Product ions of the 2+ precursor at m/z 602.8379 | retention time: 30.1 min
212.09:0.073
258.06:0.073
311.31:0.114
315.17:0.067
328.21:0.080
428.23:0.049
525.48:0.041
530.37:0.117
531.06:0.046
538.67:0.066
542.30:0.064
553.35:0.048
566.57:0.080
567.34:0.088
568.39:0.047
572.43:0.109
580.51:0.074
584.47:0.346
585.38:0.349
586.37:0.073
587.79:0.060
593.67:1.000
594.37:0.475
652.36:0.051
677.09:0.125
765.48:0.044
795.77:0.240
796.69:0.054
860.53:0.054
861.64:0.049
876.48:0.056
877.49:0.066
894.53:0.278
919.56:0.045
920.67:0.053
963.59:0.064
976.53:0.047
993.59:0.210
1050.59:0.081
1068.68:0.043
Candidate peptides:
- QVR(+10)EEIEVGK(+8), 0.99
Molecular formula: C38[13C]12H87N9[15N]6O18
Precursor error: +2.8 ppm
Share of listed intensity explained: 41%
Cleavages seen: 5 of 9
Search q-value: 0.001
From protein: Adenylosuccinate lyase (purB, Q99SX9)
Location: 170-179
Taxon: Staphylococcus aureus
Measured neutral mass: 1203.661 Da
Order not fixed by the main ion series: Q1-E5
Labelled peaks:
212.09 y2
311.31 y3
553.35 y5
593.67 prec-H2O++
652.36 b5
765.48 b6
876.48 b7-H2O
877.49 b7-NH3
894.53 b7
976.53 b8-NH3
993.59 b8
1050.59 b9

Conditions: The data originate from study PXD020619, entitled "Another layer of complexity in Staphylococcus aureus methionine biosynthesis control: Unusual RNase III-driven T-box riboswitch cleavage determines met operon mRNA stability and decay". The origin of the sample is Staphylococcus aureus subsp. aureus str. Newman. The enzyme used for digestion was trypsin. The technique used to fragment the peptides was CID. Fragment tolerance: 0.5 m/z.